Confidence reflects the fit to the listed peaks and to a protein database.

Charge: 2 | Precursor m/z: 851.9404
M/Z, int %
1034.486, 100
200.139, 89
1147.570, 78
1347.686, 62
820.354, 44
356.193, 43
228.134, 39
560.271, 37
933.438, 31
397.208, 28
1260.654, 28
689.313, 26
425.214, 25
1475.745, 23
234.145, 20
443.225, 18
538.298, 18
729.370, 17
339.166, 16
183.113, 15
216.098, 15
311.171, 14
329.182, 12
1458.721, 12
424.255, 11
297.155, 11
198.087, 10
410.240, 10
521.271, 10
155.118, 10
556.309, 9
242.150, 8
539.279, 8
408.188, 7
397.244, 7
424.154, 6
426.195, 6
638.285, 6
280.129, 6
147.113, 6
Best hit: NLQSLITLMEYYSK
ID confidence: 99%
Competing matches: nothing close
Modified residues: none; Precursor error: +0.9 ppm; Intensity explained: 90%; Bond coverage: 12 of 13; Precursor neutral mass: 1701.866 Da; Order taken from the database: N1-L2
Marked peaks:
m/z 147.113: y1
m/z 234.145: y2
m/z 397.208: y3
m/z 560.271: y4
m/z 689.313: y5
m/z 820.354: y6
m/z 933.438: y7
m/z 1034.486: y8
m/z 1147.570: y9
m/z 1260.654: y10
m/z 1347.686: y11
m/z 1475.745: y12
m/z 228.134: b2
m/z 356.193: b3
m/z 443.225: b4
m/z 556.309: b5
m/z 1458.721: y12-NH3
m/z 729.370: y12-H2O²⁺
m/z 339.166: b3-NH3
m/z 425.214: b4-H2O
m/z 426.195: b4-NH3
m/z 538.298: b5-H2O
m/z 539.279: b5-NH3
m/z 200.139: a2
m/z 198.087: internal-QS-H2O
m/z 216.098: internal-QS
m/z 242.150: internal-LQ
m/z 311.171: internal-LQS-H2O
m/z 329.182: internal-LQS
m/z 424.154: internal-MEY

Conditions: Species sampled: Homo sapiens. Sample conditions: strain: HEK293T; material: cells; treatment: control immunoprecipitation. Protease used: trypsin. Spectra were acquired by HCD fragmentation.